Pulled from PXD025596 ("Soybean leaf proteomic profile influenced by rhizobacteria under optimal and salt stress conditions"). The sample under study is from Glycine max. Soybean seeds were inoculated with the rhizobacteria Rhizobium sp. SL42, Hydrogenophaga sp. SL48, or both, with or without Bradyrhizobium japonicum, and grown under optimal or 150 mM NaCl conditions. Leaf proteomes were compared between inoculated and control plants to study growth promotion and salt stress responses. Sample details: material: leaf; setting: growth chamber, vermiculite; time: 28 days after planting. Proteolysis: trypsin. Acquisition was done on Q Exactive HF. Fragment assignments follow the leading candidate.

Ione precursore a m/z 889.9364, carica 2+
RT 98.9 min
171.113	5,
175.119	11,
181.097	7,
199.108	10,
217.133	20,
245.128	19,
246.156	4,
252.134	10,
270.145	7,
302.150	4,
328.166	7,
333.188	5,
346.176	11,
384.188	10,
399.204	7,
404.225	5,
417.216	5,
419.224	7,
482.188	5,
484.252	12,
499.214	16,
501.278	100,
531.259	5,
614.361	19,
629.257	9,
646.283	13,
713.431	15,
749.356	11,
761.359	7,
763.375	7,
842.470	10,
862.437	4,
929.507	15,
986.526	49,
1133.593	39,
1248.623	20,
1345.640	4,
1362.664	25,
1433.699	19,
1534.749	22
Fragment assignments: 175.119 is y1 +R, 246.156 is y2 +A, 333.188 is y3 +S, 404.225 is y4 +A, 501.278 is y5 +P, 614.361 is y6 +I, 713.431 is y7 +V, 842.470 is y8 +E, 929.507 is y9 +S, 986.526 is y10 +G, 1133.593 is y11 +F, 1248.623 is y12 +D, 1362.664 is y13 +N, 1433.699 is y14 +A, 1534.749 is y15 +T, 245.128 is b2 +FP, 346.176 is b3 +T, 417.216 is b4 +A, 531.259 is b5 +N, 646.283 is b6 +D, 484.252 is y5-NH3, 1345.640 is y13-NH3, 328.166 is b3-H2O, 399.204 is b4-H2O, 629.257 is b6-NH3, 217.133 is a2, 171.113 is int PT-CO, 181.097 is int PT-H2O, 199.108 is int PT, 252.134 is int PTA-H2O, 270.145 is int PTA, 384.188 is int PTAN, 499.214 is int PTAND
Peptide: FPTANDFGSEVIPASAR - confident
Molecular formula: C79H119N21O26
Theoretical neutral mass: 1777.8635 Da
Mass error: -3.0 ppm
Bond coverage: 15 of 16
Observed mass: 1777.858 Da
Residues the ladder does not order: F1-P2